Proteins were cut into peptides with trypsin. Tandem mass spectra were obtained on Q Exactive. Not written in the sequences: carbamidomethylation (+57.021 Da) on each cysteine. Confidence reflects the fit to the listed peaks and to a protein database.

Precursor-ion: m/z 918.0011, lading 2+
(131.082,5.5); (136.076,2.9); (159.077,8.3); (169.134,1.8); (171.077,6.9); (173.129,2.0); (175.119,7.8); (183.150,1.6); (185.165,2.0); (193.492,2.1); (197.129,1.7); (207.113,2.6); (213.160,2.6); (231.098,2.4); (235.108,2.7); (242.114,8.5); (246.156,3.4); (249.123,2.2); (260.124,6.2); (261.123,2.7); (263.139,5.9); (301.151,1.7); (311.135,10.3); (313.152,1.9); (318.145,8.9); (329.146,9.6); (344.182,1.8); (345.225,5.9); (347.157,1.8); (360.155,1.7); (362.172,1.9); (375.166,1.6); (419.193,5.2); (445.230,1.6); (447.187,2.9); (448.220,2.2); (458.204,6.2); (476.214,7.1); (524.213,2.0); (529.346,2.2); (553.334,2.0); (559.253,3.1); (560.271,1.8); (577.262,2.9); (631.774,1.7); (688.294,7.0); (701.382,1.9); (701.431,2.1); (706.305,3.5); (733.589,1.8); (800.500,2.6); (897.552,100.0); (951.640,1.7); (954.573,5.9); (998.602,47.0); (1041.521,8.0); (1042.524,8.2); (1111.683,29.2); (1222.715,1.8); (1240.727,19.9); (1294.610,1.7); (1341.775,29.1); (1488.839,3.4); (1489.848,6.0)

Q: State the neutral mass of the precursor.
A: Evaluating 2 × (m/z − 1.00728) gives 1833.988 Da.

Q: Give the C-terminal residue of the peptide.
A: Residue: arginine (R).

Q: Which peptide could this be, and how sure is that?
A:
* SATSFTELTPVATAIVAR (prob. 0.99)

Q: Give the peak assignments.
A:
- a2, 131.082
- b2, 159.077
- int(PV-CO), 169.134
- y1, 175.119
- int(IV-CO), 185.165
- int(PV), 197.129
- int(SF-CO), 207.113
- int(IV), 213.160
- int(TE), 231.098
- int(SF), 235.108
- b3-H2O, 242.114
- y2, 246.156
- int(FT), 249.123
- b3, 260.124
- b4-H2O, 329.146
- int(TEL), 344.182
- y3, 345.225
- b4, 347.157
- int(TELT), 445.230
- b5-H2O, 476.214
- y5, 529.346
- int(PVATAI), 553.334
- b6-H2O, 577.262
- y7, 701.431
- b7-H2O, 706.305
- y8, 800.500
- y9, 897.552
- y10, 998.602
- y11, 1111.683
- y12-H2O, 1222.715
- y12, 1240.727
- y13, 1341.775
- y14, 1488.839
- y14+i, 1489.848

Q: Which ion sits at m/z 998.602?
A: m/z 998.602 is identified as y10, representing the last 10 residues (TPVATAIVAR), charge 1+.

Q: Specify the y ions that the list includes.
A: y1, y2, y3, y5, y7, y8, y9, y10, y11, y12, y13 and y14.

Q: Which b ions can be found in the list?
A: b2, b3 and b4.